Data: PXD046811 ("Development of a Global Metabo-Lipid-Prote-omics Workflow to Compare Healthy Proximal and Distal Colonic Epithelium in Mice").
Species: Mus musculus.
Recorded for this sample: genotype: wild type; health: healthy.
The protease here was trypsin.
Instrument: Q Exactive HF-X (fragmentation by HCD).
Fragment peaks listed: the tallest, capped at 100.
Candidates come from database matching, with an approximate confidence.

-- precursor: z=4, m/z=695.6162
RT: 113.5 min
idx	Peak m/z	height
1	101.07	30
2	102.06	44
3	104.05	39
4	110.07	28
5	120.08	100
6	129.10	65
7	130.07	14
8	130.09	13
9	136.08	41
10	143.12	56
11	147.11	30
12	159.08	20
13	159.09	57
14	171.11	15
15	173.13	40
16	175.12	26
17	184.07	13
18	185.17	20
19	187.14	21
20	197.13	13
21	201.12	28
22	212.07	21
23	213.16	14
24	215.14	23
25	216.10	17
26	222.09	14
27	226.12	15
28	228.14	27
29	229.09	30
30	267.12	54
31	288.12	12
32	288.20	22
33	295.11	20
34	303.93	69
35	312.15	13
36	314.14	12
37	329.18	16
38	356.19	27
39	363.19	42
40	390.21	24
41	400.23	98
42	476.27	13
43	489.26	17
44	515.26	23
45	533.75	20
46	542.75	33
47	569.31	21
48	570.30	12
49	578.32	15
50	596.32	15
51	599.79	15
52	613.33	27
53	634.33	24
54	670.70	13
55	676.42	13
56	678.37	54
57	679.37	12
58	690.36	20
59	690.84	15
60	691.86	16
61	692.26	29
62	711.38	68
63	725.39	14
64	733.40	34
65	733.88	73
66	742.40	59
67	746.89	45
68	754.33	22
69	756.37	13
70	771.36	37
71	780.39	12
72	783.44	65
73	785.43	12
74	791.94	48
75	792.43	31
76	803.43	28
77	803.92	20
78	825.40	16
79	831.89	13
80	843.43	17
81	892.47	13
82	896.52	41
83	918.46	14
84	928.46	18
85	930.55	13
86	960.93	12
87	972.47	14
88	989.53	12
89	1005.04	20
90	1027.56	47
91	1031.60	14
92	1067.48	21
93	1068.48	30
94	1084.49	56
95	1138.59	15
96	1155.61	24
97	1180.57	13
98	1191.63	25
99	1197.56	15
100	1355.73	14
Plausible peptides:
1. NNDGKIEPSEIVQSLQMLGLHISEK (99%)
PTMs: none; Formula: C119H199N33O41S; Precursor error: +4.9 ppm; Bonds covered: 15 of 24; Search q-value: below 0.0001; From protein: Mitochondrial adenyl nucleotide antiporter SLC25A24 (Slc25a24, Q8BMD8); Protein positions: 101-125; Organism: Mus musculus
Interpreted peaks:
* 733.88 = y13-NH3++
* 783.44 = y7
* 129.10 = y1-H2O
* 742.40 = y13++
* 1084.49 = b10
* 678.37 = y12++
* 791.94 = y14++
* 1027.56 = y9
* 102.06 = Imm-E
* 363.19 = y3
* 896.52 = y8
* 104.05 = Imm-M
* 771.36 = b7
* 733.40 = y13-H2O++
* 542.75 = b10++
* 229.09 = b2
* 101.07 = Imm-Q
* 147.11 = y1
* 110.07 = Imm-H
* 613.33 = y5
* 1155.61 = y10
* 754.33 = b7-NH3
* 1067.48 = b10-NH3
* 212.07 = b2-NH3
* 569.31 = y10-H2O++
* 1005.04 = y18++
* 533.75 = b10-H2O++
* 803.92 = b15-H2O++
* 329.18 = int(QSL)
* 1197.56 = b11
* 1138.59 = y10-NH3
* 578.32 = y10++
* 1355.73 = y12
* 130.07 = y2-NH3++
* 1180.57 = b11-NH3
* 476.27 = y4
* 130.09 = y1-NH3
* 756.37 = b14++
* 314.14 = int(EPS)